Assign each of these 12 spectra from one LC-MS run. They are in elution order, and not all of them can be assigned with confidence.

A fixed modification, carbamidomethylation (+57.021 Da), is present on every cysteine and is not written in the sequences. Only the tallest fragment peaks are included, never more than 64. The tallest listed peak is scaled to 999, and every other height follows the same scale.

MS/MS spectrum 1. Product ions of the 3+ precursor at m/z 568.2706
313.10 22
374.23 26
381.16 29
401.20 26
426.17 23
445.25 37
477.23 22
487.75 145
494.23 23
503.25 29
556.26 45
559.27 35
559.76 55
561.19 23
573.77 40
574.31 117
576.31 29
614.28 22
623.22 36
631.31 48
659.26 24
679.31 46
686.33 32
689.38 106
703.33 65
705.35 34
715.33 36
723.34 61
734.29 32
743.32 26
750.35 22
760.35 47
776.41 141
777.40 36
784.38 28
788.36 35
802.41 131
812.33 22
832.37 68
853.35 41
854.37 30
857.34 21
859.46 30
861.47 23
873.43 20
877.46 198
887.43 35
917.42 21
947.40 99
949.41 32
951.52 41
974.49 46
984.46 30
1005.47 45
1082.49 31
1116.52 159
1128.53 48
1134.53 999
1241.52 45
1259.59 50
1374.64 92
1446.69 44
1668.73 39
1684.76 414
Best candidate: QEADIAKDEEEAQAR, probability 90%
Interpreted peaks:
313.10 22 ?
374.23 26 ?
381.16 29 ?
401.20 26 ?
426.17 23 ?
445.25 37 y4
477.23 22 ?
487.75 145 ?
494.23 23 ?
503.25 29 ?
556.26 45 ?
559.27 35 ?
559.76 55 ?
561.19 23 ?
573.77 40 y10²⁺
574.31 117 ?
576.31 29 ?
614.28 22 ?
623.22 36 ?
631.31 48 ?
659.26 24 ?
679.31 46 y12-NH3²⁺
686.33 32 ?
689.38 106 ?
703.33 65 y6
705.35 34 ?
715.33 36 ?
723.34 61 y13²⁺
734.29 32 ?
743.32 26 ?
750.35 22 ?
760.35 47 ?
776.41 141 ?
777.40 36 ?
784.38 28 ?
788.36 35 ?
802.41 131 ?
812.33 22 ?
832.37 68 y7
853.35 41 ?
854.37 30 b8-NH3
857.34 21 ?
859.46 30 ?
861.47 23 ?
873.43 20 ?
877.46 198 ?
887.43 35 ?
917.42 21 ?
947.40 99 y8
949.41 32 ?
951.52 41 ?
974.49 46 ?
984.46 30 ?
1005.47 45 ?
1082.49 31 ?
1116.52 159 ?
1128.53 48 ?
1134.53 999 ?
1241.52 45 b11-NH3
1259.59 50 ?
1374.64 92 y12
1446.69 44 ?
1668.73 39 ?
1684.76 414 ?

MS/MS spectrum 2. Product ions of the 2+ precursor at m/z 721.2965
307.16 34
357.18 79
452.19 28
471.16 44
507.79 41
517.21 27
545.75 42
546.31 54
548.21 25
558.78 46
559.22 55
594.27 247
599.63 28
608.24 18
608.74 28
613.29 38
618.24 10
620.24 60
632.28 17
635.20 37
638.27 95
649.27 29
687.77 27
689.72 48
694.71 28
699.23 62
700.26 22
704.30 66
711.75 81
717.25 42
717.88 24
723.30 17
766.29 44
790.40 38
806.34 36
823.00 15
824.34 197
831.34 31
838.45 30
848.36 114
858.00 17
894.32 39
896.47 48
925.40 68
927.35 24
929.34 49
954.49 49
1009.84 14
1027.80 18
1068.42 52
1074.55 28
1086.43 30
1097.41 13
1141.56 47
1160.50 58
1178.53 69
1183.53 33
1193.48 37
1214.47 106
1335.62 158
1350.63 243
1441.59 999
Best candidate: GGLECTTEGSSMGR, probability 90%
Interpreted peaks:
307.16 34 ?
357.18 79 b4
452.19 28 ?
471.16 44 ?
507.79 41 ?
517.21 27 b5
545.75 42 ?
546.31 54 ?
548.21 25 ?
558.78 46 ?
559.22 55 ?
594.27 247 y6
599.63 28 ?
608.24 18 ?
608.74 28 ?
613.29 38 ?
618.24 10 b6
620.24 60 ?
632.28 17 ?
635.20 37 ?
638.27 95 ?
649.27 29 ?
687.77 27 ?
689.72 48 ?
694.71 28 ?
699.23 62 ?
700.26 22 ?
704.30 66 ?
711.75 81 ?
717.25 42 ?
717.88 24 ?
723.30 17 y7
766.29 44 ?
790.40 38 ?
806.34 36 y8-H2O
823.00 15 ?
824.34 197 y8
831.34 31 ?
838.45 30 ?
848.36 114 b8
858.00 17 ?
894.32 39 ?
896.47 48 ?
925.40 68 y9
927.35 24 ?
929.34 49 ?
954.49 49 ?
1009.84 14 ?
1027.80 18 ?
1068.42 52 y10-NH3
1074.55 28 ?
1086.43 30 ?
1097.41 13 ?
1141.56 47 ?
1160.50 58 ?
1178.53 69 ?
1183.53 33 ?
1193.48 37 ?
1214.47 106 y11
1335.62 158 ?
1350.63 243 ?
1441.59 999 ?

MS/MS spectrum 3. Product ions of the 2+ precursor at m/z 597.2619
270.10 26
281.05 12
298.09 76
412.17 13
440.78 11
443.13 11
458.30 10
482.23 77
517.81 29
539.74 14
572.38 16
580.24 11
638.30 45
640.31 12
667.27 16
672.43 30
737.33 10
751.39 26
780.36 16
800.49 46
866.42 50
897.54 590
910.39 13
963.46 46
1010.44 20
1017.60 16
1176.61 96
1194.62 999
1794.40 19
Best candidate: DDPDIYYHR, probability 90%
Interpreted peaks:
270.10 26 ?
281.05 12 ?
298.09 76 ?
412.17 13 ?
440.78 11 ?
443.13 11 b4
458.30 10 ?
482.23 77 y7²⁺
517.81 29 ?
539.74 14 y8²⁺
572.38 16 ?
580.24 11 ?
638.30 45 y4
640.31 12 ?
667.27 16 ?
672.43 30 ?
737.33 10 ?
751.39 26 y5
780.36 16 ?
800.49 46 ?
866.42 50 y6
897.54 590 ?
910.39 13 ?
963.46 46 y7
1010.44 20 ?
1017.60 16 ?
1176.61 96 ?
1194.62 999 ?
1794.40 19 ?
Probably mixed in: CHPQTLAVLR, charge 2, m/z 597.82; its peaks: b2 298.09, y4 458.30, y6 672.43, b6 737.33, y7 800.49, y8 897.54

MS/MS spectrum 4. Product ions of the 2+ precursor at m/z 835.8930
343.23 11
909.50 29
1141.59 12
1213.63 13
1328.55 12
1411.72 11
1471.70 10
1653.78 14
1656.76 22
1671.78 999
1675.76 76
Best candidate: AEEEATMPKPEDPVK, probability 60%; anything else, probability 40%
Interpreted peaks:
343.23 11 ?
909.50 29 y8
1141.59 12 y10
1213.63 13 ?
1328.55 12 b12
1411.72 11 ?
1471.70 10 ?
1653.78 14 ?
1656.76 22 ?
1671.78 999 ?
1675.76 76 ?

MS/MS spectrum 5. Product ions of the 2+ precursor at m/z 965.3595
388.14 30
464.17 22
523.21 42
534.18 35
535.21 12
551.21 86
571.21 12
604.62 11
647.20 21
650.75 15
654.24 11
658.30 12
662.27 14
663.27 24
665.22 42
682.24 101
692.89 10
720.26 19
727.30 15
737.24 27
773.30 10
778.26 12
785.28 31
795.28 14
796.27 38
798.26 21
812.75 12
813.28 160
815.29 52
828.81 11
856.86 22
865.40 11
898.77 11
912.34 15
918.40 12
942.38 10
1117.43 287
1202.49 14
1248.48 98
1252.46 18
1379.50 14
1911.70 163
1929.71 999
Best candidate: SDANYMMPNDEEENDR, probability 90%
Interpreted peaks:
388.14 30 b4
464.17 22 ?
523.21 42 ?
534.18 35 b5-NH3
535.21 12 ?
551.21 86 b5
571.21 12 ?
604.62 11 ?
647.20 21 ?
650.75 15 ?
654.24 11 ?
658.30 12 ?
662.27 14 y5
663.27 24 ?
665.22 42 b6-NH3
682.24 101 b6
692.89 10 ?
720.26 19 ?
727.30 15 ?
737.24 27 ?
773.30 10 y6-H2O
778.26 12 ?
785.28 31 ?
795.28 14 b7-H2O
796.27 38 b7-NH3
798.26 21 ?
812.75 12 ?
813.28 160 b7
815.29 52 ?
828.81 11 y13²⁺
856.86 22 ?
865.40 11 ?
898.77 11 ?
912.34 15 ?
918.40 12 ?
942.38 10 ?
1117.43 287 y9
1202.49 14 ?
1248.48 98 y10
1252.46 18 ?
1379.50 14 y11
1911.70 163 ?
1929.71 999 precursor

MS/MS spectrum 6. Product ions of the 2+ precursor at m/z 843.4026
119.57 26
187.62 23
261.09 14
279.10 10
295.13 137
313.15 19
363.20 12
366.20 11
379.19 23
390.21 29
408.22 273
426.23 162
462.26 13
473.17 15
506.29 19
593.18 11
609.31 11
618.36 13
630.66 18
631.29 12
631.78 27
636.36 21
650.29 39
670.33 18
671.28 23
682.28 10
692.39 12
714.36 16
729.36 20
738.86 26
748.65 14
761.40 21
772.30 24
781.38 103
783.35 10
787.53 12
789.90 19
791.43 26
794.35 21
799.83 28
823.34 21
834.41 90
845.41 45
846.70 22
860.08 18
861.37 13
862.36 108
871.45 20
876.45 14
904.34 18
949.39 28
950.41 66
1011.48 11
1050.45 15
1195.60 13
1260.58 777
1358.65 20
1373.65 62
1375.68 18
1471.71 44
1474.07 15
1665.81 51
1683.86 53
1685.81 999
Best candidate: NPTIPLTSPDCGASGAK, probability 90%
Interpreted peaks:
119.57 26 ?
187.62 23 ?
261.09 14 ?
279.10 10 ?
295.13 137 b3-H2O
313.15 19 b3
363.20 12 ?
366.20 11 ?
379.19 23 ?
390.21 29 ?
408.22 273 b4-H2O
426.23 162 b4
462.26 13 ?
473.17 15 ?
506.29 19 ?
593.18 11 ?
609.31 11 ?
618.36 13 b6-H2O
630.66 18 ?
631.29 12 ?
631.78 27 ?
636.36 21 b6
650.29 39 y7
670.33 18 ?
671.28 23 ?
682.28 10 ?
692.39 12 ?
714.36 16 ?
729.36 20 y15-NH3²⁺
738.86 26 ?
748.65 14 ?
761.40 21 ?
772.30 24 ?
781.38 103 ?
783.35 10 ?
787.53 12 ?
789.90 19 ?
791.43 26 ?
794.35 21 ?
799.83 28 ?
823.34 21 ?
834.41 90 precursor-H2O²⁺
845.41 45 ?
846.70 22 ?
860.08 18 ?
861.37 13 ?
862.36 108 y9
871.45 20 ?
876.45 14 ?
904.34 18 ?
949.39 28 y10
950.41 66 ?
1011.48 11 ?
1050.45 15 y11
1195.60 13 ?
1260.58 777 y13
1358.65 20 ?
1373.65 62 y14
1375.68 18 ?
1471.71 44 ?
1474.07 15 ?
1665.81 51 ?
1683.86 53 ?
1685.81 999 precursor

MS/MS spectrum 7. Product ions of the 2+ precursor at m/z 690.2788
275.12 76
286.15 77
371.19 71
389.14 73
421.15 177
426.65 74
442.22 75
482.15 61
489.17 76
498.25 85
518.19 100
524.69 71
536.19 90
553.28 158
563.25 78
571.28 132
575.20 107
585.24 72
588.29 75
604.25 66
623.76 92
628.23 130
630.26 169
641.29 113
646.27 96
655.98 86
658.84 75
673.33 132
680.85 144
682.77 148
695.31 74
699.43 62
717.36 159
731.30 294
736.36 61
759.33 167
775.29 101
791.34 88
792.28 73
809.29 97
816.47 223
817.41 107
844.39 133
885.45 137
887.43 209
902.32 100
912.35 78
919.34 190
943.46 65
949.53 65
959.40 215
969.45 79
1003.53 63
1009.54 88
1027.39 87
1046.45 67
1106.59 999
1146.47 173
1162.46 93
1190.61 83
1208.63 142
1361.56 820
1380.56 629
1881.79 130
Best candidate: AEIEQCLDEGTD, probability 90%
Interpreted peaks:
275.12 76 ?
286.15 77 ?
371.19 71 ?
389.14 73 ?
421.15 177 y4
426.65 74 ?
442.22 75 ?
482.15 61 ?
489.17 76 ?
498.25 85 ?
518.19 100 ?
524.69 71 ?
536.19 90 y5
553.28 158 ?
563.25 78 ?
571.28 132 b5
575.20 107 ?
585.24 72 ?
588.29 75 ?
604.25 66 ?
623.76 92 ?
628.23 130 ?
630.26 169 ?
641.29 113 ?
646.27 96 ?
655.98 86 ?
658.84 75 ?
673.33 132 ?
680.85 144 ?
682.77 148 ?
695.31 74 ?
699.43 62 ?
717.36 159 ?
731.30 294 b6
736.36 61 ?
759.33 167 ?
775.29 101 ?
791.34 88 ?
792.28 73 ?
809.29 97 y7
816.47 223 ?
817.41 107 ?
844.39 133 b7
885.45 137 ?
887.43 209 ?
902.32 100 ?
912.35 78 ?
919.34 190 y8-H2O
943.46 65 ?
949.53 65 ?
959.40 215 b8
969.45 79 ?
1003.53 63 ?
1009.54 88 ?
1027.39 87 ?
1046.45 67 ?
1106.59 999 ?
1146.47 173 ?
1162.46 93 y10-NH3
1190.61 83 ?
1208.63 142 ?
1361.56 820 ?
1380.56 629 ?
1881.79 130 ?

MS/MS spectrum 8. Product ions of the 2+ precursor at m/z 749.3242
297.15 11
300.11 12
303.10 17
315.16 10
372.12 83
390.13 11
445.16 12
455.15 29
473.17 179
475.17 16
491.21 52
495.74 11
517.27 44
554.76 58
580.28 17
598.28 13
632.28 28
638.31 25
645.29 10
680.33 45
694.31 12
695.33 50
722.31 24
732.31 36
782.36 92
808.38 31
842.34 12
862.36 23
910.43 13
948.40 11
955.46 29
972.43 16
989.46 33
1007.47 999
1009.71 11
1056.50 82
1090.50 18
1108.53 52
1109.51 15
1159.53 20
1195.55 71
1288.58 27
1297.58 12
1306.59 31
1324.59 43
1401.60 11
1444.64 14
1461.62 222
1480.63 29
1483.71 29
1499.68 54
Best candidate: (+42.01)-MESTPQSGFDQTK, probability 99%
Interpreted peaks:
297.15 11 ?
300.11 12 ?
303.10 17 b2
315.16 10 ?
372.12 83 b3-H2O
390.13 11 b3
445.16 12 ?
455.15 29 ?
473.17 179 b4-H2O
475.17 16 ?
491.21 52 ?
495.74 11 ?
517.27 44 ?
554.76 58 y10²⁺
580.28 17 ?
598.28 13 y11²⁺
632.28 28 ?
638.31 25 y5
645.29 10 ?
680.33 45 ?
694.31 12 ?
695.33 50 y6
722.31 24 ?
732.31 36 ?
782.36 92 y7
808.38 31 ?
842.34 12 b8-H2O
862.36 23 ?
910.43 13 y8
948.40 11 ?
955.46 29 ?
972.43 16 ?
989.46 33 y9-H2O
1007.47 999 y9
1009.71 11 ?
1056.50 82 ?
1090.50 18 y10-H2O
1108.53 52 y10
1109.51 15 ?
1159.53 20 ?
1195.55 71 y11
1288.58 27 ?
1297.58 12 ?
1306.59 31 y12-H2O
1324.59 43 y12
1401.60 11 ?
1444.64 14 ?
1461.62 222 ?
1480.63 29 ?
1483.71 29 ?
1499.68 54 ?

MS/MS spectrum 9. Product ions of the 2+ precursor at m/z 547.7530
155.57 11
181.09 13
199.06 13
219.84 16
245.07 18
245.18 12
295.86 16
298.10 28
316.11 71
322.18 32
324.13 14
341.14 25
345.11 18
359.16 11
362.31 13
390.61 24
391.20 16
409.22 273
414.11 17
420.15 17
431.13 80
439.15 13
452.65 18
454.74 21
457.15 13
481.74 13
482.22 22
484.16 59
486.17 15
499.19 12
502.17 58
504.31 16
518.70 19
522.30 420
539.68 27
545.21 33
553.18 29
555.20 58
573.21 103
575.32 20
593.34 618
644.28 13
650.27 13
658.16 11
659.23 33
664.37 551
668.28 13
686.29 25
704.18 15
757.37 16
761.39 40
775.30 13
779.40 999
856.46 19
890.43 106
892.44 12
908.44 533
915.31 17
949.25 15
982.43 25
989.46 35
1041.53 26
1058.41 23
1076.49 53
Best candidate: DAEDAALSFR, probability 99%
Interpreted peaks:
155.57 11 ?
181.09 13 ?
199.06 13 ?
219.84 16 ?
245.07 18 ?
245.18 12 ?
295.86 16 ?
298.10 28 b3-H2O
316.11 71 b3
322.18 32 y2
324.13 14 ?
341.14 25 ?
345.11 18 ?
359.16 11 ?
362.31 13 ?
390.61 24 ?
391.20 16 y3-H2O
409.22 273 y3
414.11 17 ?
420.15 17 ?
431.13 80 b4
439.15 13 ?
452.65 18 ?
454.74 21 ?
457.15 13 ?
481.74 13 ?
482.22 22 ?
484.16 59 b5-H2O
486.17 15 ?
499.19 12 ?
502.17 58 b5
504.31 16 ?
518.70 19 ?
522.30 420 y4
539.68 27 ?
545.21 33 ?
553.18 29 ?
555.20 58 b6-H2O
573.21 103 b6
575.32 20 ?
593.34 618 y5
644.28 13 ?
650.27 13 ?
658.16 11 ?
659.23 33 ?
664.37 551 y6
668.28 13 b7-H2O
686.29 25 b7
704.18 15 ?
757.37 16 ?
761.39 40 y7-H2O
775.30 13 ?
779.40 999 y7
856.46 19 ?
890.43 106 y8-H2O
892.44 12 ?
908.44 533 y8
915.31 17 ?
949.25 15 ?
982.43 25 ?
989.46 35 ?
1041.53 26 ?
1058.41 23 ?
1076.49 53 ?

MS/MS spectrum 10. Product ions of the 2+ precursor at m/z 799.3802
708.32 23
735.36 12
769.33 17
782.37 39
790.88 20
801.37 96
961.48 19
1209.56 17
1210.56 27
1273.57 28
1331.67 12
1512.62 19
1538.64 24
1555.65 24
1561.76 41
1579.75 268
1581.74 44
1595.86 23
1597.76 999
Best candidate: EHGVDVAESLDLEGK, probability 60%; anything else, probability 40%
Interpreted peaks:
708.32 23 b7
735.36 12 ?
769.33 17 ?
782.37 39 ?
790.88 20 precursor-NH3²⁺
801.37 96 ?
961.48 19 y9
1209.56 17 ?
1210.56 27 ?
1273.57 28 ?
1331.67 12 y13
1512.62 19 ?
1538.64 24 ?
1555.65 24 ?
1561.76 41 ?
1579.75 268 ?
1581.74 44 ?
1595.86 23 ?
1597.76 999 precursor

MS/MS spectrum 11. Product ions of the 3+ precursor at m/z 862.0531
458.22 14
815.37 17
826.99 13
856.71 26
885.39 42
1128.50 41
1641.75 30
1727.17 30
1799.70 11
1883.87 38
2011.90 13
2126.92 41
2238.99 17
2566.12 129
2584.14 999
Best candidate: GGTLEDELEQNDSTDHLDVPNSAK, probability 60%; anything else, probability 40%
Interpreted peaks:
458.22 14 b5
815.37 17 b8
826.99 13 ?
856.71 26 ?
885.39 42 y16²⁺
1128.50 41 y20²⁺
1641.75 30 ?
1727.17 30 ?
1799.70 11 ?
1883.87 38 ?
2011.90 13 y18
2126.92 41 y19
2238.99 17 ?
2566.12 129 ?
2584.14 999 precursor

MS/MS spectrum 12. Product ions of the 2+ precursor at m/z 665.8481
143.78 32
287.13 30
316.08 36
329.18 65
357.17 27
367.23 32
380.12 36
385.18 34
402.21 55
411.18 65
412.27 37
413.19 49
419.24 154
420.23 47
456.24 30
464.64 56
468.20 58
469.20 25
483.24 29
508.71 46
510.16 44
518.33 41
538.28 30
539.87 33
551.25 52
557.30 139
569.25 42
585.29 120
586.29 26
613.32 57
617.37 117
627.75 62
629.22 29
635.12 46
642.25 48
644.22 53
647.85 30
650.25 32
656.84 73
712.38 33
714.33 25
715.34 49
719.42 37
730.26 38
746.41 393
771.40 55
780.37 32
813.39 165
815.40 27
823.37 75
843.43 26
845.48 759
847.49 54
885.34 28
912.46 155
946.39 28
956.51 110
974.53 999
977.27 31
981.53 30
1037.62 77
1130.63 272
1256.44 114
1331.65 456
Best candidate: AEGVEVEVVPFR, probability 99%
Interpreted peaks:
143.78 32 ?
287.13 30 ?
316.08 36 ?
329.18 65 ?
357.17 27 b4
367.23 32 ?
380.12 36 ?
385.18 34 ?
402.21 55 y3-NH3
411.18 65 ?
412.27 37 ?
413.19 49 ?
419.24 154 y3
420.23 47 ?
456.24 30 ?
464.64 56 ?
468.20 58 b5-H2O
469.20 25 ?
483.24 29 ?
508.71 46 ?
510.16 44 ?
518.33 41 ?
538.28 30 ?
539.87 33 ?
551.25 52 ?
557.30 139 y10-NH3²⁺
569.25 42 ?
585.29 120 b6
586.29 26 ?
613.32 57 ?
617.37 117 y5
627.75 62 ?
629.22 29 ?
635.12 46 ?
642.25 48 ?
644.22 53 ?
647.85 30 ?
650.25 32 ?
656.84 73 precursor-H2O²⁺
712.38 33 ?
714.33 25 b7
715.34 49 ?
719.42 37 ?
730.26 38 ?
746.41 393 y6
771.40 55 ?
780.37 32 ?
813.39 165 b8
815.40 27 ?
823.37 75 ?
843.43 26 ?
845.48 759 y7
847.49 54 ?
885.34 28 ?
912.46 155 b9
946.39 28 ?
956.51 110 y8-H2O
974.53 999 y8
977.27 31 ?
981.53 30 ?
1037.62 77 ?
1130.63 272 y10
1256.44 114 ?
1331.65 456 ?

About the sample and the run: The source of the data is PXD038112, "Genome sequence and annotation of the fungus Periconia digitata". The sample material stems from Periconia digitata. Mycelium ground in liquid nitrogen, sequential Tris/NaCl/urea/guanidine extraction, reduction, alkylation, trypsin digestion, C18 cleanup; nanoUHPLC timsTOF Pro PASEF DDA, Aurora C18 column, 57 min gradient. The protease here was trypsin. Instrument: timsTOF Pro.